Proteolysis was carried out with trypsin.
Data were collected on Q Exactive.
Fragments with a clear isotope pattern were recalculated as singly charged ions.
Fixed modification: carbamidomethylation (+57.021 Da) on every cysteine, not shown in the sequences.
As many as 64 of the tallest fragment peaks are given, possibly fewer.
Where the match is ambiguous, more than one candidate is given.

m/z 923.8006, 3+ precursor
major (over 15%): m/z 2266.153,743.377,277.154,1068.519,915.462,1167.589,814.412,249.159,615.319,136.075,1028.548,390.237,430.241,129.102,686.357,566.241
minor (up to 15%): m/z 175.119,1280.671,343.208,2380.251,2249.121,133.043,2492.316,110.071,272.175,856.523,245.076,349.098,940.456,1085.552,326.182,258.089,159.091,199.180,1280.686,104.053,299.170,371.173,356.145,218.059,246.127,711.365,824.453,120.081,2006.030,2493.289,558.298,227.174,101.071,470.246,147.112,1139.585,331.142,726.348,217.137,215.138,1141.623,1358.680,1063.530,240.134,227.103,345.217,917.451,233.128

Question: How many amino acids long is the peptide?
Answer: Residue count: 27.

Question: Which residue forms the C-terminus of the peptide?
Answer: Arginine, R.

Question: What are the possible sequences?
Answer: AGVKPEEIDEVIMGCILTAGAGQSPAR (secure)

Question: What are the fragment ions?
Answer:
101.071: a(2)
104.053: immonium M
133.043: immonium C(cam)
175.119: y(1)
199.180: internal IL-CO
215.138: internal LT
218.059: internal GC
227.103: internal PE
227.174: internal IL
245.076: internal DE
326.182: y(3)-NH3
331.142: internal GCI
343.208: y(3)
349.098: internal MGC
356.145: internal PEE
430.241: y(4)
470.246: b(9)++
558.298: y(5)
615.319: y(6)
686.357: y(7)
711.365: b(7)
726.348: y(8)-NH3
743.377: y(8)
814.412: y(9)
824.453: b(8)
915.462: y(10)
1028.548: y(11)
1068.519: b(10)
1139.585: a(11)
1141.623: y(12)
1167.589: b(11)
1280.671: b(12)
1358.680: y(14)

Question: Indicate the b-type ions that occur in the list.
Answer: b7, b8, b9, b10, b11 and b12.

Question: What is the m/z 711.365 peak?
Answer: That's b(7) at m/z 711.365, in other words the first 7 residues (AGVKPEE), charge 1+.

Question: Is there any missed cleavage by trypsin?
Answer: No site was missed.